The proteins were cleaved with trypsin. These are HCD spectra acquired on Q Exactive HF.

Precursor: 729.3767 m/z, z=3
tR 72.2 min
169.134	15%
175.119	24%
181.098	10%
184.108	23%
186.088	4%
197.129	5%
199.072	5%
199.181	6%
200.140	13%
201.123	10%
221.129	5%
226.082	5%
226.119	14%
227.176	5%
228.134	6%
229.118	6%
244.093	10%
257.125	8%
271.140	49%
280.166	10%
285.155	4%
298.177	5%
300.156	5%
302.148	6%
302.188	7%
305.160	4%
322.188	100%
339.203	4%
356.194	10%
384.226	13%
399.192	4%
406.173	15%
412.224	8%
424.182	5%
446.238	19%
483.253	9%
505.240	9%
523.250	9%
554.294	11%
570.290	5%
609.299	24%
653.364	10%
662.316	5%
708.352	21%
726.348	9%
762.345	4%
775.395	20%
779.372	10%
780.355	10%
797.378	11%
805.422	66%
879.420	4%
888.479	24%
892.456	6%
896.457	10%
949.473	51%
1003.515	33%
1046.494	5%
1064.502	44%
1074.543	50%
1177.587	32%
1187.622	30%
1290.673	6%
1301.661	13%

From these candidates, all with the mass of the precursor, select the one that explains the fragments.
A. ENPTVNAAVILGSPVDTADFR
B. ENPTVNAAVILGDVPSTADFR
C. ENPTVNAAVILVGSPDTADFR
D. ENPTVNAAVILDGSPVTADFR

Best fit: D
Counting the matched b and y ions gives 10 for A, 11 for B, 10 for C and 13 for D.

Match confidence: 99%
Peak labels: 322.188 y2, 805.422 y7, 949.473 y9, 1064.502 y10, 1177.587 y11, 175.119 y1, 609.299 y5, 169.134 PV-CO internal, 554.294 PTVNAA internal, 797.378 b8, 779.372 b8-H2O, 356.194 VNAA internal, 244.093 b2, 780.355 b8-NH3, 280.166 PTV-H2O internal, 896.457 b9, 201.123 TV internal, 523.250 b5-H2O, 726.348 b7, 483.253 PTVNA internal, 257.125 NAA internal, 199.181 IL-CO internal, 892.456 y8, 1290.673 y12, 229.118 LD internal, 1046.494 y10-H2O, 226.082 b2-H2O, 424.182 b4-H2O, 197.129 PV internal, 298.177 PTV internal, 227.176 IL internal, 879.420 b9-NH3, 285.155 VNA internal, 305.160 y2-NH3, 186.088 NA internal